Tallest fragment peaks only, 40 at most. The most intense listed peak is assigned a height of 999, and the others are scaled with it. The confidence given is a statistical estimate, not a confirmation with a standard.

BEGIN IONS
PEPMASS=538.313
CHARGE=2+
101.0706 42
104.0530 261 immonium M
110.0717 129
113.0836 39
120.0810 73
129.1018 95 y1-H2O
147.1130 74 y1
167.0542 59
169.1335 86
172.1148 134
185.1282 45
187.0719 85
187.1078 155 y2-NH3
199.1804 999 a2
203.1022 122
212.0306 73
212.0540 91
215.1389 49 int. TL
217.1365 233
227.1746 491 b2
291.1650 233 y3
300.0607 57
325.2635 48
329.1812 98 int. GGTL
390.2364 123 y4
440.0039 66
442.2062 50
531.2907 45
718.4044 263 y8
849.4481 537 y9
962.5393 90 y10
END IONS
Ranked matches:
- ILMGGTLVSGK (secure, 99%)
Calculated monoisotopic mass: 1074.6107 Da | Bonds covered: 6 of 10 | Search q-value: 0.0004 | Source protein: Uncharacterized lipoprotein YjhA (yjhA, O34725)

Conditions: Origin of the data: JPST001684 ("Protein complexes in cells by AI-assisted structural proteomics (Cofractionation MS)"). The sample is from Bacillus subtilis subsp. subtilis str. 168. Conditions of this sample: strain: 168. Proteins were cut into peptides with trypsin. Recorded on Q Exactive.